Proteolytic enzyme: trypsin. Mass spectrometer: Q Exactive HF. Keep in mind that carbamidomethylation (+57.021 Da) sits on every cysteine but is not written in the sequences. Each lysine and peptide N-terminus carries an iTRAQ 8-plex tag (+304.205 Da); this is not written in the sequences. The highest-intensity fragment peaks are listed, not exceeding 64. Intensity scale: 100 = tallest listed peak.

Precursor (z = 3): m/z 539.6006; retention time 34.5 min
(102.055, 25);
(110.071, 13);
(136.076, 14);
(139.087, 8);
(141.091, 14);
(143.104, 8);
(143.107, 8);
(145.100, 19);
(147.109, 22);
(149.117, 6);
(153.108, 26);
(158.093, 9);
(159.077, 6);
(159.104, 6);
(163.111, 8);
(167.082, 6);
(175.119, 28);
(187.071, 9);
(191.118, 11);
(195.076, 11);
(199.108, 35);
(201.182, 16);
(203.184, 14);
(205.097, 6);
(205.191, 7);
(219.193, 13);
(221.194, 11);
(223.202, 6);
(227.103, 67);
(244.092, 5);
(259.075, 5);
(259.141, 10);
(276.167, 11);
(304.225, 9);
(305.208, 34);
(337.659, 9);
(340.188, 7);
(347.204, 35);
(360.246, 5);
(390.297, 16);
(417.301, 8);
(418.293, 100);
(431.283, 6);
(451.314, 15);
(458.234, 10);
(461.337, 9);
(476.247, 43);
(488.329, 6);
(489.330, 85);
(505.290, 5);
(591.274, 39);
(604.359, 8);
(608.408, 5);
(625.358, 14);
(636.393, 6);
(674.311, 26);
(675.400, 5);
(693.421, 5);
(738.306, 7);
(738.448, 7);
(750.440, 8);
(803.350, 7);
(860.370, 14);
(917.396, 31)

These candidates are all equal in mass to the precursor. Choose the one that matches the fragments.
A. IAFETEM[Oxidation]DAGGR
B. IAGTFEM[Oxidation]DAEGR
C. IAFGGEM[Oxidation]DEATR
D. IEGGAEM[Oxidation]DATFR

C

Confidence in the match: 99%
Peaks accounted for: y(1) (175.119); y(2) (276.167); y(3) (347.204); y(4) (476.247); y(5) (591.274); y(6) (738.306); b(1) (418.293); b(2) (489.330); b(3) (636.393); b(4) (693.421); b(5) (750.440); y(1)-17 (158.093); y(2)-17 (259.141); y(4)-18 (458.234); y(6)-64 (674.311); y(7)-64 (803.350); y(8)-64 (860.370); y(9)-64 (917.396); b(4)-18 (675.400); a(1) (390.297); a(2) (461.337); a(3) (608.408); int. GE-28 (159.077); int. GE (187.071); int. FG (205.097); int. GGE (244.092); immonium E (102.055)